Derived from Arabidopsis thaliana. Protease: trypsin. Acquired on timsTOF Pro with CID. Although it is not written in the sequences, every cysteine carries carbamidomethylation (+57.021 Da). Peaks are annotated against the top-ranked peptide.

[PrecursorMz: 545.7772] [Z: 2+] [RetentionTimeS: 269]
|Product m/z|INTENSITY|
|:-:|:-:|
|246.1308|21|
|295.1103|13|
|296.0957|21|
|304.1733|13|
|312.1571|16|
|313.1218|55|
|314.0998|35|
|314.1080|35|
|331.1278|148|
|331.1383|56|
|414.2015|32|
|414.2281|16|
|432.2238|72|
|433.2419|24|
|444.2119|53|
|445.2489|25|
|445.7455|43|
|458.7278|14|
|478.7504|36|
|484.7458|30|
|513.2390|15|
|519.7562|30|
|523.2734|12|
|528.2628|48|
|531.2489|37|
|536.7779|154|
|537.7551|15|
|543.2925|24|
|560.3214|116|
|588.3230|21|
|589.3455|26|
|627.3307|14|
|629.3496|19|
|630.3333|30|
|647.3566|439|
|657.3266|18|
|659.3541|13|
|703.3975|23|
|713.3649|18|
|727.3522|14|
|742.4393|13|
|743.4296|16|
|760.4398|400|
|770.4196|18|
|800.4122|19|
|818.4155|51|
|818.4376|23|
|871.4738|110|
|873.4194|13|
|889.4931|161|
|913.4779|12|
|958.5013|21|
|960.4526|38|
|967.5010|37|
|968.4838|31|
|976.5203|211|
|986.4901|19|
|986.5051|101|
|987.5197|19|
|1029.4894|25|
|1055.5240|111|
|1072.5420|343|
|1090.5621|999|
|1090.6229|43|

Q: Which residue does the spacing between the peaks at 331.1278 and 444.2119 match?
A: Difference 113.0841, in line with leucine or isoleucine (L/I) (residue mass 113.0841).

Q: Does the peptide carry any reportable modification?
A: Negative.

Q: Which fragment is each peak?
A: 432.2238 = y(3); 560.3214 = y(4); 647.3566 = y(5); 760.4398 = y(6); 889.4931 = y(7); 445.2489 = y(7)²⁺; 976.5203 = y(8); 331.1278 = b(3); 444.2119 = b(4); 531.2489 = b(5); 659.3541 = b(6); 458.7278 = b(8)²⁺; 543.2925 = y(4)-NH3; 629.3496 = y(5)-H2O; 630.3333 = y(5)-NH3; 742.4393 = y(6)-H2O; 871.4738 = y(7)-H2O; 958.5013 = y(8)-H2O; 313.1218 = b(3)-H2O; 314.0998 = b(3)-NH3; 513.2390 = b(5)-H2O; 536.7779 = precursor-H2O²⁺; 1090.5621 = precursor

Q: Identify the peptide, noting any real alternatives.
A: NSEISKQER (99%)